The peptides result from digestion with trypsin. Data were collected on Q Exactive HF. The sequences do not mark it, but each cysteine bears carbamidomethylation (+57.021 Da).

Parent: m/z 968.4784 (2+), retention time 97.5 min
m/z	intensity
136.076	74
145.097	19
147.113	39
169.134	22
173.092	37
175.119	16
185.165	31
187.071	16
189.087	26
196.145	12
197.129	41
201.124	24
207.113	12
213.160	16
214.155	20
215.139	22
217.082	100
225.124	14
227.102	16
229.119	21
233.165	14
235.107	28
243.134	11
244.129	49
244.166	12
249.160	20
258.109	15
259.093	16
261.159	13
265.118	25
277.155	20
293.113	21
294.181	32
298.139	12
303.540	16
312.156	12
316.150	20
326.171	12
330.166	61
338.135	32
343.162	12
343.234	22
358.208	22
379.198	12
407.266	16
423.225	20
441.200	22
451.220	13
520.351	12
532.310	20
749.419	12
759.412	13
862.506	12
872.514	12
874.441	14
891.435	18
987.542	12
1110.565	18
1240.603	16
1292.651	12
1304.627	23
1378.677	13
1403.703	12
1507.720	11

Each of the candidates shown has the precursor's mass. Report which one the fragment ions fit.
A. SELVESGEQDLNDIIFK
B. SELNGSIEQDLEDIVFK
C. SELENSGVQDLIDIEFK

Candidate A, SELVESGEQDLNDIIFK.

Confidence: very strong
What each peak is:
mz,ion
147.11,y(1)
189.09,a(2)
217.08,b(2)
277.16,y(2)-NH3
294.18,y(2)
298.14,int. VES-H2O
312.16,b(3)-H2O
316.15,int. VES
330.17,b(3)
343.16,int. DLN
407.27,y(3)
520.35,y(4)
749.42,y(6)
862.51,y(7)
1378.68,y(12)
1507.72,y(13)